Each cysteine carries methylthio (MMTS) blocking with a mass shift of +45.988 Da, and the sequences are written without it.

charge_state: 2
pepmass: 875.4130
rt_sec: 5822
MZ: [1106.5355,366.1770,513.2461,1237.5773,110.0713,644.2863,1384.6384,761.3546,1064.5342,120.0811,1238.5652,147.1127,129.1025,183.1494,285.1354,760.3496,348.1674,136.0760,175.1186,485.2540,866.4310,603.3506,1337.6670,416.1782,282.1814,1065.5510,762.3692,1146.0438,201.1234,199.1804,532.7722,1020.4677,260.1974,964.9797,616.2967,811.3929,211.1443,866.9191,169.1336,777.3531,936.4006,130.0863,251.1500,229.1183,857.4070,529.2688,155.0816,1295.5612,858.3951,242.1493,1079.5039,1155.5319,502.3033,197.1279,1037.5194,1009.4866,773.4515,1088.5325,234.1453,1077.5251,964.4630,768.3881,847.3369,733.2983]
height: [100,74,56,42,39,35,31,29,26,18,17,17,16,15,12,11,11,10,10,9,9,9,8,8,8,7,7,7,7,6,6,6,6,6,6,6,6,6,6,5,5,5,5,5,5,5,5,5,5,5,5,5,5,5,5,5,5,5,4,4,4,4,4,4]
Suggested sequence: DIHFMPCSGLTGANLK
Posterior probability: 0.50
Also possible: DIHFMPCSGLTGANIK, probability 0.50
The I/L forms fit the peaks equally well.
Measured neutral mass: 1748.811 Da
Assigned peaks, taking the likeliest candidate: [(110.07, "H immonium"), (120.08, "F immonium"), (129.10, "y1-18"), (130.09, "y1-17"), (147.11, "y1"), (201.12, "a2"), (229.12, "b2"), (251.15, "int(IH)"), (260.20, "y2"), (285.14, "int(HF)"), (348.17, "b3-18"), (366.18, "b3"), (416.18, "int(HFM)"), (485.25, "a4"), (502.30, "y5"), (513.25, "b4"), (603.35, "y6"), (644.29, "b5"), (761.35, "y14^2"), (773.45, "y8"), (1009.49, "y10"), (1088.53, "y11-18"), (1106.54, "y11"), (1237.58, "y12"), (1384.64, "y13")]

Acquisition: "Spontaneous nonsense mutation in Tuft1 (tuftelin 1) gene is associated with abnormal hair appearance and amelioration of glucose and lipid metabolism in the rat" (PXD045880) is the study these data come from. The sample was taken from Rattus norvegicus. Recorded for this sample: strain: BXH6 recombinant inbred; material: liver; genotype: Tuft1 nonsense mutant. Protease: trypsin. The mass spectrometer used was Orbitrap Exploris 480, with HCD as the fragmentation method.